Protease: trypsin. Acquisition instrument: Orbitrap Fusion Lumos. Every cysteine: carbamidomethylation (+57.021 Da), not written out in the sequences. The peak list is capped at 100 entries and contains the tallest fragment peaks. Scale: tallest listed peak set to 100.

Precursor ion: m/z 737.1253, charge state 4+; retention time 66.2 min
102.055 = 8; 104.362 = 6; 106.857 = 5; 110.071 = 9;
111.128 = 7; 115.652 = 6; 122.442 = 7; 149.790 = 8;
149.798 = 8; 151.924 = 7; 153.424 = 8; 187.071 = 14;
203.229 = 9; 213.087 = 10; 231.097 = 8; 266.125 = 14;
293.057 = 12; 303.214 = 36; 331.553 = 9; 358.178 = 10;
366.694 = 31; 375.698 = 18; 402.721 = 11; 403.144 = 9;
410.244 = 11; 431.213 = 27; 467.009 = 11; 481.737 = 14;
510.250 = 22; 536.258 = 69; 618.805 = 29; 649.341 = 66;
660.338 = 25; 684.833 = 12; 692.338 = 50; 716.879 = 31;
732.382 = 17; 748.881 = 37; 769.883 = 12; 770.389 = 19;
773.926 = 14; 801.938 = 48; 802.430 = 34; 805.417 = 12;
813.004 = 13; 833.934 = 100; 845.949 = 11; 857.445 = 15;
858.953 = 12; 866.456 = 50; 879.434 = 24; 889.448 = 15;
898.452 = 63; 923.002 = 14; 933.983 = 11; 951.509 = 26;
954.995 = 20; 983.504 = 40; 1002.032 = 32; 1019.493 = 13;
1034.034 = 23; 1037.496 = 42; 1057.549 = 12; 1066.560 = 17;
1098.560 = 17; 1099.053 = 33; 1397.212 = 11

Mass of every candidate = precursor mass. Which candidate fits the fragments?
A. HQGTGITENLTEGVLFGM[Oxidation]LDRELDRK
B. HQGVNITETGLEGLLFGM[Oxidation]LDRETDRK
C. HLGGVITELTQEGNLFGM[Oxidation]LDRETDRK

B

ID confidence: very strong
What each peak is: 102.06 (imm. E), 110.07 (imm. H), 187.07 (internal-EG), 213.09 (internal-TE-H2O), 231.10 (internal-TE), 266.13 (b2), 303.21 (y2), 366.69 (b7-H2O 2+), 375.70 (b7 2+), 402.72 (y6 2+), 431.21 (b8-H2O 2+), 481.74 (b9-H2O 2+), 510.25 (b10-H2O 2+), 536.26 (b5), 618.81 (y10 2+), 649.34 (b6), 660.34 (y11-CH4SO 2+), 692.34 (y11 2+), 716.88 (y12-CH4SO 2+), 732.38 (b7-H2O), 748.88 (y12 2+), 801.94 (y14-CH4SO 2+), 805.42 (y13 2+), 833.93 (y14 2+), 866.46 (y15-CH4SO 2+), 879.43 (b8), 889.45 (y15-H2O 2+), 898.45 (y15 2+), 923.00 (y16-CH4SO 2+), 951.51 (y17-CH4SO 2+), 955.00 (y16 2+), 983.50 (y17 2+), 1002.03 (y18-CH4SO 2+), 1019.49 (b10-H2O), 1034.03 (y18 2+), 1037.50 (b10), 1066.56 (y19-CH4SO 2+), 1098.56 (y19 2+), 1099.05 (y19 2+ M+1)